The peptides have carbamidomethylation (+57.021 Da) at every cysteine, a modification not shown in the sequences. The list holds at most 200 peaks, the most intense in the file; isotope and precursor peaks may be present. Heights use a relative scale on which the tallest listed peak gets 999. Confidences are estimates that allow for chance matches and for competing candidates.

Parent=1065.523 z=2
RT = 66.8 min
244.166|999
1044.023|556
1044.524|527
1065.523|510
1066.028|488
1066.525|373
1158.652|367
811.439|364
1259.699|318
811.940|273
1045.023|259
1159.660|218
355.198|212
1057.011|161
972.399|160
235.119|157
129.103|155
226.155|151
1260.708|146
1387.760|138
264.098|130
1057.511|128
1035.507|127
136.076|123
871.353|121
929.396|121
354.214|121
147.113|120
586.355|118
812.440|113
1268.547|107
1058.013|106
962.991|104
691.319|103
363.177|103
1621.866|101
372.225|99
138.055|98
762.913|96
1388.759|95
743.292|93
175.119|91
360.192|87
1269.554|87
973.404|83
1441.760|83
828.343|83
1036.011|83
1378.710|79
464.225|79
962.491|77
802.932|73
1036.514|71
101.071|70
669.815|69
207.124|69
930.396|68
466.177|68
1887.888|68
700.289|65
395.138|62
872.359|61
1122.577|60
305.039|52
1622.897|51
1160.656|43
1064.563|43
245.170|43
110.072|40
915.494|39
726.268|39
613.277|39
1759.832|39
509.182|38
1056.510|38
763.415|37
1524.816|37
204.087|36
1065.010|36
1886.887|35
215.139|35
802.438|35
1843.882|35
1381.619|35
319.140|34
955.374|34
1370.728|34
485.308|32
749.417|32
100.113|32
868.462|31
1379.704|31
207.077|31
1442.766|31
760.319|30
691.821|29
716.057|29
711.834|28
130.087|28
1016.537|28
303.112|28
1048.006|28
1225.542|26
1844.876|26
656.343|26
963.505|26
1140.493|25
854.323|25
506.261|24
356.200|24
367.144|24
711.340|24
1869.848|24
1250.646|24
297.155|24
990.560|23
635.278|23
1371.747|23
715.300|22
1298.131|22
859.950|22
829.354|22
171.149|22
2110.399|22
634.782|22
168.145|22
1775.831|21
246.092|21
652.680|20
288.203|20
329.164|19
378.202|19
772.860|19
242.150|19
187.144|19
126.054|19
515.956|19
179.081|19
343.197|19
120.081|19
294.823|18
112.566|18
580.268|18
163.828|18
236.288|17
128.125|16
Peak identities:
* 101.071 = Imm-Q
* 110.072 = Imm-H
* 129.103 = y1-H2O
* 130.087 = y1-NH3
* 136.076 = Imm-Y
* 147.113 = y1
* 179.081 = a1
* 187.144 = TL-CO internal
* 207.077 = b1
* 207.124 = PH-CO internal
* 215.139 = TL internal
* 226.155 = y2-H2O
* 235.119 = PH internal
* 242.150 = QL internal
* 244.166 = y2
* 245.170 = y2 iso1
* 246.092 = MN internal
* 264.098 = b2
* 297.155 = PAQ internal
* 303.112 = GMN internal
* 343.197 = TLQ internal
* 354.214 = y3-H2O
* 355.198 = y3-NH3
* 356.200 = y3-NH3 iso1
* 360.192 = LYT-H2O internal
* 363.177 = PHQ internal
* 367.144 = a3
* 372.225 = y3
* 378.202 = LYT internal
* 395.138 = b3
* 464.225 = PHQT internal
* 485.308 = y4
* 506.261 = QLYT internal
* 509.182 = b4
* 586.355 = y5
* 634.782 = b11(2+)
* 635.278 = b11(2+) iso1
* 691.319 = b12(2+)
* 691.821 = b12(2+) iso1
* 715.300 = a6
* 726.268 = b6-NH3
* 743.292 = b6
* 749.417 = y6
* 762.913 = y13(2+)
* 763.415 = y13(2+) iso1
* 802.438 = y14-H2O(2+)
* 802.932 = y14-NH3(2+)
* 811.439 = y14(2+)
* 811.940 = y14(2+) iso1
* 812.440 = y14(2+) iso2
* 854.323 = b7-NH3
* 859.950 = y15-NH3(2+)
* 868.462 = y15(2+)
* 871.353 = b7
* 872.359 = b7 iso1
* 955.374 = b8-NH3
* 962.491 = y17(2+)
* 962.991 = y17(2+) iso1
* 972.399 = b8
* 973.404 = b8 iso1
* 990.560 = y8
* 1057.011 = p-NH3(2+)
* 1057.511 = p-NH3(2+) iso1
* 1058.013 = p-NH3(2+) iso2
* 1065.523 = p(2+)
* 1066.028 = p(2+) iso1
* 1066.525 = p(2+) iso2
* 1140.493 = b10
* 1158.652 = y10
* 1159.660 = y10 iso1
* 1160.656 = y10 iso2
* 1259.699 = y11
* 1260.708 = y11 iso1
* 1268.547 = b11
* 1269.554 = b11 iso1
* 1370.728 = y12-NH3
* 1387.760 = y12
* 1388.759 = y12 iso1
* 1524.816 = y13
* 1621.866 = y14
* 1869.848 = b16-NH3
* 1886.887 = b16
* 1887.888 = b16 iso1
Putative IDs:
  (+43.01)-YGMNPHQTPAQLYTLQPK: 0.99
Formula: C95H144N26O28S
Species: Homo sapiens
Measured neutral mass: 2129.031 Da
Order not fixed by the main ion series: P9-A10

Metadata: The sample was obtained from Homo sapiens. Recorded for this sample: material: bladder tissue; method: LC-MS/MS, Q Exactive HF. Digestion was done with trypsin. MS2 fragmentation method: HCD.